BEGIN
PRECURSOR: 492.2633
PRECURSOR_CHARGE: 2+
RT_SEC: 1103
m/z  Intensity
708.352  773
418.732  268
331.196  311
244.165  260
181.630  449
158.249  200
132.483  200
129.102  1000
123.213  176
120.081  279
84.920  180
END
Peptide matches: {"FKDYVSPK": "98%"}
Molecular formula: C47H70N10O13 | Error: -0.3 ppm | Explained intensity: 71% | Cleavages seen: 4 of 7 | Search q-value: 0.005 | Neutral mass: 982.512 Da | Stretches of unproven order: D3-V5, P7-K8
Peak annotations:
mz,ion
129.102,y1-H2O+
708.352,y6+
331.196,y3+
120.081,imm(F)
418.732,y7++
244.165,y2+

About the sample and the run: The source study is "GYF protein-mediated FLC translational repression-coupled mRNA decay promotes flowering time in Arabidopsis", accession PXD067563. Sample species: Arabidopsis thaliana. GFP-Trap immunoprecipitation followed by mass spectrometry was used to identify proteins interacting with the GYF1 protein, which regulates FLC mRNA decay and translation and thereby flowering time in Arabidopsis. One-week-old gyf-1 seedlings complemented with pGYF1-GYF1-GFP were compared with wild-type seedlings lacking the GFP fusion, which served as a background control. Recorded for this sample: material: seedlings; time: 1 week old; genotype: wild type; treatment: GFP-Trap pull-down; extract: GFP-Trap immunoprecipitate, on-bead digest. Peptides were produced with trypsin as the protease. The mass spectrometer used was Orbitrap Eclipse, with HCD as the fragmentation method.